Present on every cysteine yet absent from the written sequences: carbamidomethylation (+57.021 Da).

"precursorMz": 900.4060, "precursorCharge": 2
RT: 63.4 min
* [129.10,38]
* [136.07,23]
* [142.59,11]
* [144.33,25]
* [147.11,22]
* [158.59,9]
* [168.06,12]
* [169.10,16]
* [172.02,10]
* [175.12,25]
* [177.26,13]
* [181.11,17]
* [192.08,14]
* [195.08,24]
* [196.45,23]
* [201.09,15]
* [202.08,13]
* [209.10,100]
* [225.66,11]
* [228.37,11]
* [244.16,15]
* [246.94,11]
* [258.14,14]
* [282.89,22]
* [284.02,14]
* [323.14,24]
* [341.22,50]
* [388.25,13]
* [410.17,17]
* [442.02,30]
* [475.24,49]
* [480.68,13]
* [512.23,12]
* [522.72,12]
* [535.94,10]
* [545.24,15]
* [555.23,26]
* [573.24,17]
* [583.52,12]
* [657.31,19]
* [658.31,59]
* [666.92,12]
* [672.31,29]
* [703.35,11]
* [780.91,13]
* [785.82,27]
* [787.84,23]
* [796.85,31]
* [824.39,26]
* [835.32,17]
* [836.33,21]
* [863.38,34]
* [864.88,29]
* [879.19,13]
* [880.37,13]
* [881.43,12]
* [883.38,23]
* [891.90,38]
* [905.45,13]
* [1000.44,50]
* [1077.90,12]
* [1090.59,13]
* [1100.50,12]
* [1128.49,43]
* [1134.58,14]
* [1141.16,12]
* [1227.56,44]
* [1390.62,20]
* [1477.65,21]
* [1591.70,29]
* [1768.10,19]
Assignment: AHNSYVQHCIDWNR, secure
Chemical formula: C77H110N26O23S | Monoisotopic mass: 1798.7958 Da | Intensity explained: 42% | Backbone bonds with an ion: 11 of 13 | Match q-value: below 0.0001 | Protein: protein-arginine deiminase (PADI1, A0A671YIK1) | Position in protein: 565-578 | Precursor neutral mass: 1798.797 Da | Stretches of unproven order: I10-D11, W12-N13
Annotated peaks:
209.10: b(2)
1000.44: y(7)
475.24: y(3)
1227.56: y(9)
1128.49: y(8)
863.38: y(6)
672.31: b(6)
864.88: y(13)++
1591.70: y(12)
555.23: b(5)-H2O
175.12: y(1)
323.14: b(3)
136.07: imm. Y
787.84: y(12)-NH3++
1477.65: y(11)
1390.62: y(10)
573.24: b(5)
181.11: a(2)
410.17: b(4)
545.24: a(5)
202.08: int(NS)
703.35: y(5)

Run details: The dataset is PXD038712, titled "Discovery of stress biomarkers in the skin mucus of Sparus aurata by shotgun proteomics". Source species: Sparus aurata. Experimental condition: material: skin mucus; treatment: repeated net-handling. The sample was digested using trypsin. The mass spectrometer used for acquisition was Q Exactive.